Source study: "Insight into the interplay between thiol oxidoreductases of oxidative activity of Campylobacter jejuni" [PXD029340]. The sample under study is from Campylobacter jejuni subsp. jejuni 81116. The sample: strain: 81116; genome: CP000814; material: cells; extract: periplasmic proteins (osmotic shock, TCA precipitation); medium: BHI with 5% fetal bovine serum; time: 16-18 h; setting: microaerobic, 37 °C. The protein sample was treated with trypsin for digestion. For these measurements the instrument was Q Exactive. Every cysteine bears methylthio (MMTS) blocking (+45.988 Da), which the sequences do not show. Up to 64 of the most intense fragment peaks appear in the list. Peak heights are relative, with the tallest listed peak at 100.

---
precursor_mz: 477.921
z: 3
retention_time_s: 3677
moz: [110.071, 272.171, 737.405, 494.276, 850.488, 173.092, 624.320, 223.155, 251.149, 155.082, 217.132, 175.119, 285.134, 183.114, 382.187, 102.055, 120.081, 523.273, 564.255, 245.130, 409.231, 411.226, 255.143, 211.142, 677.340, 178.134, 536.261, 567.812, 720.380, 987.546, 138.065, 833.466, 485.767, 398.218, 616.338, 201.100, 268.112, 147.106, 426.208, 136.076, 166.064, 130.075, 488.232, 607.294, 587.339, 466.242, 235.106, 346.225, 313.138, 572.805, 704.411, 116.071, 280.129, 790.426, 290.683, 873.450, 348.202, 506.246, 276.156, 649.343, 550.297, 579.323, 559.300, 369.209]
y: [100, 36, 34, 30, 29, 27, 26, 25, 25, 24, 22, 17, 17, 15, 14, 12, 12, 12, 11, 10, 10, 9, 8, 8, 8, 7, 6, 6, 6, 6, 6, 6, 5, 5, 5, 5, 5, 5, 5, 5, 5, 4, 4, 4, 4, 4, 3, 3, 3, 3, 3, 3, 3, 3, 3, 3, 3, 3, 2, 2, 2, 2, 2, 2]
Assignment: EAPFHLLTNHPR
Certainty: confident, 99%
Mods: none
Elemental formula: C65H98N20O17
Bonds covered: 10 of 11
Peak identities: 175.12 is y1; 272.17 is y2; 409.23 is y3; 523.27 is y4; 624.32 is y5; 737.41 is y6; 369.21 is y6^2+; 850.49 is y7; 987.55 is y8; 494.28 is y8^2+; 567.81 is y9^2+; 616.34 is y10^2+; 411.23 is y10^3+; 255.14 is y2-NH3; 506.25 is y4-NH3; 607.29 is y5-NH3; 720.38 is y6-NH3; 833.47 is y7-NH3; 485.77 is y8-NH3^2+; 559.30 is y9-NH3^2+; 280.13 is b3-H2O; 564.26 is b5-H2O; 677.34 is b6-H2O; 790.43 is b7-H2O; 102.06 is a1; 173.09 is a2; 217.13 is int(PF-CO); 223.16 is int(HL-CO); 245.13 is int(PF); 251.15 is int(HL); 285.13 is int(FH); 382.19 is int(PFH); 398.22 is int(FHL); 466.24 is int(LTNH); 110.07 is H immonium; 120.08 is F immonium